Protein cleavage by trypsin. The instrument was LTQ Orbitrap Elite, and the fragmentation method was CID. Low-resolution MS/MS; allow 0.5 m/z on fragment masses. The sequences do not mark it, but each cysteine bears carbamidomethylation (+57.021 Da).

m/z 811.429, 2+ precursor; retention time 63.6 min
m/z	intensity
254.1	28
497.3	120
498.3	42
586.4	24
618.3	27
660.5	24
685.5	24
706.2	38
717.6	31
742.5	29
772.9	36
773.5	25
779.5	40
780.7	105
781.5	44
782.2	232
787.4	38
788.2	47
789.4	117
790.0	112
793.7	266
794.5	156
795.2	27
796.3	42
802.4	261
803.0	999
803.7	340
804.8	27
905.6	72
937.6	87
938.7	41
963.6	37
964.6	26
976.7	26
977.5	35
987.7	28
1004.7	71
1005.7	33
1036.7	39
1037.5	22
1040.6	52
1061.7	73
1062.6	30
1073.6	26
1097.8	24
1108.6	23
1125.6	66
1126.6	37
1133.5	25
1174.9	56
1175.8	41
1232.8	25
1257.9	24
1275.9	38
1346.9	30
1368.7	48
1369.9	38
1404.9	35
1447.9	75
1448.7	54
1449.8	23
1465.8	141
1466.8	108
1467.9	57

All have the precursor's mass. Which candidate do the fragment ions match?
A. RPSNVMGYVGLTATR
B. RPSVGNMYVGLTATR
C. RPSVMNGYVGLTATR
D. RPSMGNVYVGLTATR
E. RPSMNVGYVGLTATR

E, that is, RPSMNVGYVGLTATR. For the b and y ions, the match counts are 15 for A, 15 for B, 15 for C, 13 for D and 17 for E.

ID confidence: confident
Assigned peaks: 254.1 [b2], 586.4 [b5], 618.3 [y6], 685.5 [b6], 717.6 [y7], 742.5 [b7], 802.4 [parent-18^2+], 905.6 [b8], 937.6 [y9], 938.7 [y9 iso1], 976.7 [a9], 987.7 [b9-17], 1004.7 [b9], 1005.7 [b9 iso1], 1036.7 [y10], 1037.5 [y10 iso1], 1061.7 [b10], 1062.6 [b10 iso1], 1174.9 [b11], 1175.8 [b11 iso1], 1257.9 [b12-18], 1275.9 [b12], 1346.9 [b13], 1368.7 [y13], 1465.8 [y14], 1466.8 [y14 iso1]